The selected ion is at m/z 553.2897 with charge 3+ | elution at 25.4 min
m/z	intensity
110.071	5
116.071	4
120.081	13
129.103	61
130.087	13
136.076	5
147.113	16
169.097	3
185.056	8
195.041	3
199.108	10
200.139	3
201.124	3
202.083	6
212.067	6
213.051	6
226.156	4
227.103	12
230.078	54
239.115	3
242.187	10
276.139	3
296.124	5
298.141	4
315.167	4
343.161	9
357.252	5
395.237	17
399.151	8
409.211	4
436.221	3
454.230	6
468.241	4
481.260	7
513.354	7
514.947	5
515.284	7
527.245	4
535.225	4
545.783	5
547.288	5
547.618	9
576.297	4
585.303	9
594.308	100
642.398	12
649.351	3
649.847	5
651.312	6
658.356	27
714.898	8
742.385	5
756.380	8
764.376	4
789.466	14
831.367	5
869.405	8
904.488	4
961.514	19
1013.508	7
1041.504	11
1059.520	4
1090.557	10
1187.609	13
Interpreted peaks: 147.113 (y1 +K); 357.252 (y3 +PI); 513.354 (y4 +R); 642.398 (y5 +E); 789.466 (y6 +F); 395.237 (y6(2+)); 904.488 (y7 +D); 961.514 (y8 +G); 481.260 (y8(2+)); 1090.557 (y9 +E); 545.783 (y9(2+)); 1187.609 (y10 +P); 594.308 (y10(2+)); 658.356 (y11(2+) +K); 714.898 (y12(2+) +L); 514.947 (y13(3+) +N); 230.078 (b2 +DN); 343.161 (b3 +L); 869.405 (b8); 651.312 (b11(2+) +FER); 756.380 (b13(2+) +PI); 129.103 (y1-H2O); 130.087 (y1-NH3); 242.187 (y2-H2O); 585.303 (y10-H2O(2+)); 649.351 (y11-H2O(2+)); 649.847 (y11-NH3(2+)); 212.067 (b2-H2O); 213.051 (b2-NH3); 454.230 (b4-NH3); 202.083 (a2); 315.167 (a3); 547.288 (prec-H2O(3+)); 547.618 (prec-NH3(3+)); 199.108 (internal PE-CO); 226.156 (internal KP); 227.103 (internal PE); 399.151 (internal PEGD); 120.081 (F immonium); 515.284 (y13(3+) 13C)
Ranked matches:
  DNLKPEGDFERPIK [0.99]
PTMs: none
Chemical formula: C73H116N20O24
Monoisotopic mass: 1656.8471 Da
Intensity explained: 84%
Backbone bonds with an ion: 12 of 13
Precursor neutral mass: 1656.847 Da
Order not shown by the fragments: P12-I13

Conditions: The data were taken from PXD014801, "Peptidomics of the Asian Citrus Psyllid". This one is from Diaphorina citri. Which protease was used? None; the peptides were measured undigested. Measured on Orbitrap Fusion Lumos.